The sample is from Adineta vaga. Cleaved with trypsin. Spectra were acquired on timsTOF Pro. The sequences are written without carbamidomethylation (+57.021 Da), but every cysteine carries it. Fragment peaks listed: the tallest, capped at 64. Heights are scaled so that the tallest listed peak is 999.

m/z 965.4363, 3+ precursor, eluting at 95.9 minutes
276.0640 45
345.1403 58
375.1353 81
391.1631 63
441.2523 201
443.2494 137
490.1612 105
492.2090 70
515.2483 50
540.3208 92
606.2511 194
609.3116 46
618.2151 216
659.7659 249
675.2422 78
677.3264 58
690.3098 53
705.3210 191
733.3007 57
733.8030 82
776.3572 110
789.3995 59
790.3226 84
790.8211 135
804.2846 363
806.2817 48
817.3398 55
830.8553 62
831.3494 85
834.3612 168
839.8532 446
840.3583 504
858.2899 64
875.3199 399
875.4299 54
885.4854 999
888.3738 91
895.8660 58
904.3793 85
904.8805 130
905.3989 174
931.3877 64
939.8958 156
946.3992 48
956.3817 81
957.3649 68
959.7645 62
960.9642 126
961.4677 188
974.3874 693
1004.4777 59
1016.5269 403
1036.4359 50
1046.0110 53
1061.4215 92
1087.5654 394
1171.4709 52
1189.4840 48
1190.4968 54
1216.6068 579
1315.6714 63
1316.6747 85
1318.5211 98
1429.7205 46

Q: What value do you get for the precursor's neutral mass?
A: Taking the proton mass 1.00728 off the m/z and then multiplying by 3 gives 2893.287 Da.

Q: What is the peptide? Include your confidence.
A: CDVDQGEAVSQEFNVEAMPTFVFFK
Conf.: 0.99

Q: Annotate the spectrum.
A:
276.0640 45 b2+
345.1403 58 int SQE
375.1353 81 b3+
391.1631 63 int EFN
441.2523 201 y3+
443.2494 137 y7++
490.1612 105 b4+
492.2090 70 int SQEF
515.2483 50 none
540.3208 92 y4+
606.2511 194 none
609.3116 46 none
618.2151 216 b5+
659.7659 249 none
675.2422 78 b6+
677.3264 58 none
690.3098 53 none
705.3210 191 none
733.3007 57 none
733.8030 82 none
776.3572 110 none
789.3995 59 none
790.3226 84 none
790.8211 135 none
804.2846 363 b7+
806.2817 48 none
817.3398 55 none
830.8553 62 none
831.3494 85 none
834.3612 168 none
839.8532 446 none
840.3583 504 none
858.2899 64 b8-NH3+
875.3199 399 b8+
875.4299 54 none
885.4854 999 y7+
888.3738 91 none
895.8660 58 none
904.3793 85 none
904.8805 130 none
905.3989 174 none
931.3877 64 none
939.8958 156 none
946.3992 48 a9+
956.3817 81 b9-H2O+
957.3649 68 b9-NH3+
959.7645 62 p-NH3+++
960.9642 126 y16++
961.4677 188 y16++ M+1
974.3874 693 b9+
1004.4777 59 none
1016.5269 403 y8+
1036.4359 50 none
1046.0110 53 y18++
1061.4215 92 b10+
1087.5654 394 y9+
1171.4709 52 b11-H2O+
1189.4840 48 b11+
1190.4968 54 b11+ M+1
1216.6068 579 y10+
1315.6714 63 y11+
1316.6747 85 y11+ M+1
1318.5211 98 b12+
1429.7205 46 y12+

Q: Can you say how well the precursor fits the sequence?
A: The calculated m/z equals 965.4386; accordingly, the error equals -2.4 ppm.

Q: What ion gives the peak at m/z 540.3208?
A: The ion y4+ accounts for m/z 540.3208: the last 4 residues (VFFK), charge 1+.

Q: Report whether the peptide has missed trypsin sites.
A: None present.

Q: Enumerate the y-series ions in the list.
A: y3, y4, y7, y8, y9, y10, y11, y12, y16 and y18.